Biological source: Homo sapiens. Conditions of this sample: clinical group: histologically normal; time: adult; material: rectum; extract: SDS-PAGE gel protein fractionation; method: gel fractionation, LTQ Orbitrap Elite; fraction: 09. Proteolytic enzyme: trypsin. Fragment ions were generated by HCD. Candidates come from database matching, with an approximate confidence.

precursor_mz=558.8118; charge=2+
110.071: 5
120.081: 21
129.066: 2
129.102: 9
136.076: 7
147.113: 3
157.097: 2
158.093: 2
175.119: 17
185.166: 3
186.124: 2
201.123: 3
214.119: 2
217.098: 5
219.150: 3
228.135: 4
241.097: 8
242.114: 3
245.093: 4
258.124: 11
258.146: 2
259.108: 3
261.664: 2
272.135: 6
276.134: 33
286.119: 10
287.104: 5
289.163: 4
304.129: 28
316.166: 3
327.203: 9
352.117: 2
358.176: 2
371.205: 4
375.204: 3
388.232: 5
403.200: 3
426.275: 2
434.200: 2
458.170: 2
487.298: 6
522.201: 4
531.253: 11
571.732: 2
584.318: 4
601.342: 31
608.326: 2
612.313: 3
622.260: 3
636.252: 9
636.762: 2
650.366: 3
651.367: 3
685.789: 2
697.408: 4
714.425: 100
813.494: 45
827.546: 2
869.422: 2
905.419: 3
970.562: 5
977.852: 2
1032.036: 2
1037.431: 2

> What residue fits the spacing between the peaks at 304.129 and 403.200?
For a gap of 99.071, the match is valine (V), with residue mass 99.068.

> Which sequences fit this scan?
{"(ac)-NFVINVVNR": "99%"}

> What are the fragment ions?
120.08: imm F, 129.07: a1+, 158.09: y1-NH3+, 175.12: y1+, 186.12: NV-CO internal, 214.12: NV internal, 228.14: IN internal, 272.14: y2-NH3+, 276.13: a2+, 286.12: b2-H2O+, 287.10: b2-NH3+, 289.16: y2+, 304.13: b2+, 327.20: VIN internal, 371.21: y3-NH3+, 375.20: a3+, 388.23: y3+, 403.20: b3+, 487.30: y4+, 584.32: y5-NH3+, 601.34: y5+, 612.31: b5-H2O+, 714.43: y6+, 813.49: y7+